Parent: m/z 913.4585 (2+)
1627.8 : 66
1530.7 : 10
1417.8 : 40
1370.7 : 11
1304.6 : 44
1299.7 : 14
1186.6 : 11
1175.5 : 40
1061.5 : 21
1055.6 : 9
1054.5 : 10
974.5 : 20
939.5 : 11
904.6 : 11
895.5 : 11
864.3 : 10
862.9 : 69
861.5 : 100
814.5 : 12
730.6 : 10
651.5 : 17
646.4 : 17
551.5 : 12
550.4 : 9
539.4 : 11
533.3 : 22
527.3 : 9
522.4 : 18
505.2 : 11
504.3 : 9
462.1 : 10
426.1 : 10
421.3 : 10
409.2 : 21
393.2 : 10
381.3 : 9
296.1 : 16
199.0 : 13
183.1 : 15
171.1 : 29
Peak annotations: y6 (861.5); y7 +L (974.5); y8 +S (1061.5); y9 +N (1175.5); y10 +E (1304.6); y11 +L (1417.8); y12 +L (1530.7); y13 +P (1627.8); y13^2+ (814.5); y14^2+ +P (862.9); b2 +TP (199.0); b3 +P (296.1); b4 +L (409.2); b5 +L (522.4); b6 +E (651.5); b5-H2O (504.3); a2 (171.1); a4 (381.3); prec-H2O^2+ (904.6)
Match: TPPLLENSLPQC(cam)YQR(+10) - confident, 99%
Modified residues: carbamidomethylation on C12 and a heavy SILAC label on R15
Molecular formula: C73[13C]6H126N18[15N]4O25S
Theoretical neutral mass: 1824.9068 Da
Precursor mass error: -2.4 ppm
Matched intensity: 70%
Backbone bonds with an ion: 9 of 14
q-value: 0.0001
Measured neutral mass: 1824.902 Da

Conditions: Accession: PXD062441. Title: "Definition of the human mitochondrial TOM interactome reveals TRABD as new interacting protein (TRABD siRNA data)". Species: Homo sapiens. The sample: strain: HEK293 Flp-In T-REx; material: whole cell lysate; medium: SILAC DMEM high glucose with 10% dialyzed FBS; time: 72 h after siRNA transfection; silac mix: TRABD siRNA versus non-targeting siRNA. The peptides come from proteins digested with trypsin. For these measurements the instrument was Orbitrap Ascend and fragmentation was done by HCD. Fragment masses are of low resolution, good to about 0.5 m/z.